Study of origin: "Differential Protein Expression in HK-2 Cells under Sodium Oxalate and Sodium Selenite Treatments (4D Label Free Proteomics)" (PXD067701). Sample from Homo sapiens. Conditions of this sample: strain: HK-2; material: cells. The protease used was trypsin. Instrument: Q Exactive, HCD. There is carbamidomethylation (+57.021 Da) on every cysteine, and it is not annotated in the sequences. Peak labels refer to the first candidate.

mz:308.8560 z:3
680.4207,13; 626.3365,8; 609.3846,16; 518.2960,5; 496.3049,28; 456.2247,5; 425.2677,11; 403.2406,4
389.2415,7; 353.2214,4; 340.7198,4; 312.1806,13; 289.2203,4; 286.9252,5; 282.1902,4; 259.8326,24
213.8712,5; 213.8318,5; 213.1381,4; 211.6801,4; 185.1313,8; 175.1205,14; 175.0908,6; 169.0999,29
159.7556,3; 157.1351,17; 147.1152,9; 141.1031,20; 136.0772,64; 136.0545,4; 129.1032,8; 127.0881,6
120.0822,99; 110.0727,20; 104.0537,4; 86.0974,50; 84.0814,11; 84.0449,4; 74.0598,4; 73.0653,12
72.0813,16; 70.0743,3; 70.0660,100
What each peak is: 175.1205 -> y1, 312.1806 -> y2, 425.2677 -> y3, 213.1381 -> y3^2+, 496.3049 -> y4, 609.3846 -> y5, 680.4207 -> y6, 340.7198 -> y6^2+, 389.2415 -> y7^2+, 259.8326 -> y7^3+, 141.1031 -> int(PA-CO), 157.1351 -> int(AI-CO), 169.0999 -> int(PA), 185.1313 -> int(AI), 353.2214 -> int(PAIA), 70.0660 -> immonium P, 86.0974 -> immonium L/I, 110.0727 -> immonium H, 120.0822 -> immonium F
Assignment: FPAIAIHR
Match probability: 99%
Molecular formula: C44H69N13O9 | Theoretical neutral mass: 923.5341 Da | Precursor error: +13.0 ppm | Explained intensity: 71% | Bonds covered: 7 of 7 | Residues the ladder does not order: none